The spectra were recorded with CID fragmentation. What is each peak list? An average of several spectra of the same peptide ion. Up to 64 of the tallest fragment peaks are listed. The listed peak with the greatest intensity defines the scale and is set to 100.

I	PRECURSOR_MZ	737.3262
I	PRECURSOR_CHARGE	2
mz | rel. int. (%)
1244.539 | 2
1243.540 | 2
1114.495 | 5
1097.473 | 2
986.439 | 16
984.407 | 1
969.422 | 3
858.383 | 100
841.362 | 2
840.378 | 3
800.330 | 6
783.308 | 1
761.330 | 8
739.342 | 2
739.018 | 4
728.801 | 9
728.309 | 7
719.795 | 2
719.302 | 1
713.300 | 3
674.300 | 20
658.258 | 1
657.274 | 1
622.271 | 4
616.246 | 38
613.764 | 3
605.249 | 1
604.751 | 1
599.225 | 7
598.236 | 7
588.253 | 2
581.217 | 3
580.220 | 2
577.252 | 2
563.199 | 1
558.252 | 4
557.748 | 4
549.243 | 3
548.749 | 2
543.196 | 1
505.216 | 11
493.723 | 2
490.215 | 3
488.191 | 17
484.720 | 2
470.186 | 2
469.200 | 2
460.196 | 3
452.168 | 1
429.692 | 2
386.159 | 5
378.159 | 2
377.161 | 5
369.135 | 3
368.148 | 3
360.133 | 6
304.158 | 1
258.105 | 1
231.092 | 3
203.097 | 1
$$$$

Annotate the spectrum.
ion	m/z
y2	304.158
y4	490.215
y5	577.252
y6	674.300
y7	761.330
y8	858.383
y8^2	429.692
y9	986.439
y9^2	493.723
y10	1114.495
y10^2	557.748
y11	1243.540
y11^2	622.271
b2	231.092
b3	360.133
b4	488.191
b5	616.246
b6	713.300
b7	800.330
b9	984.407
y6-NH3	657.274
y8-H2O	840.378
y8-NH3	841.362
y9-NH3	969.422
y9-H2O^2	484.720
y10-NH3	1097.473
y10-H2O^2	548.749
y10-NH3^2	549.243
y11-NH3^2	613.764
b4-H2O	470.186
b5-H2O	598.236
b5-NH3	599.225
b7-NH3	783.308
a2	203.097
a4	460.196
a5	588.253
p-H2O^2	728.309
p-NH3^2	728.801
int(EQ)	258.105
int(EQQ-H2O)	368.148
int(EQQ)	386.159
y10^2 iso1	558.252
y11 iso1	1244.539

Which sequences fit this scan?
TEEQQPSPSGEER
Assignment confidence: high

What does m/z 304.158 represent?
At m/z 304.158: y2, corresponding to the last 2 residues (ER), charge 1+.

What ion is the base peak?
The peak at m/z 858.383 is assigned to y8, which represents the last 8 residues (PSPSGEER), charge 1+.

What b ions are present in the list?
b2, b3, b4, b5, b6, b7 and b9.